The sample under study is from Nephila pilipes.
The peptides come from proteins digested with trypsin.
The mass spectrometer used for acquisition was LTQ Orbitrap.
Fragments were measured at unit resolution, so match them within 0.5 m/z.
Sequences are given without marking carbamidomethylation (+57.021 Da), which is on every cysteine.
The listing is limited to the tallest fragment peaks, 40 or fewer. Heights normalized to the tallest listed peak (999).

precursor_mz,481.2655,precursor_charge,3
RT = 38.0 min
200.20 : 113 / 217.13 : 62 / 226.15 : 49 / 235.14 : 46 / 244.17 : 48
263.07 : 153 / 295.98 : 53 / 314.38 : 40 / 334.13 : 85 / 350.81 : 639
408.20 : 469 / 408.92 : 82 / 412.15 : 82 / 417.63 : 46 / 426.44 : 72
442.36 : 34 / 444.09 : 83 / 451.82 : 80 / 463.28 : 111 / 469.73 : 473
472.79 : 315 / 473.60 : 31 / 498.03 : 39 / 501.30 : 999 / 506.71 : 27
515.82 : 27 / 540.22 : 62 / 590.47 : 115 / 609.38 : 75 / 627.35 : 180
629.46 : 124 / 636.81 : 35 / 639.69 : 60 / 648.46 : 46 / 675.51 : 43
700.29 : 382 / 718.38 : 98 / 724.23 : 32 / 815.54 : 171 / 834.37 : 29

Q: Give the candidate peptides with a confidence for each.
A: KGLIQSPQCSPVK - very high

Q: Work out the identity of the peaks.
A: 314.38 b6 2+ | 350.81 y6-H2O 2+ | 408.20 y7 2+ | 412.15 b4 or y4-H2O | 451.82 y8 2+ | 515.82 y9 2+ | 540.22 b5 | 590.47 y5 or b11-NH3 2+ | 609.38 b6-H2O | 627.35 b6 | 718.38 y6 | 724.23 b7 | 815.54 y7

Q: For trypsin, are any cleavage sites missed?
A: 1, on the C-terminal side of K1.

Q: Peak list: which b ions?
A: b5, b6 and b7.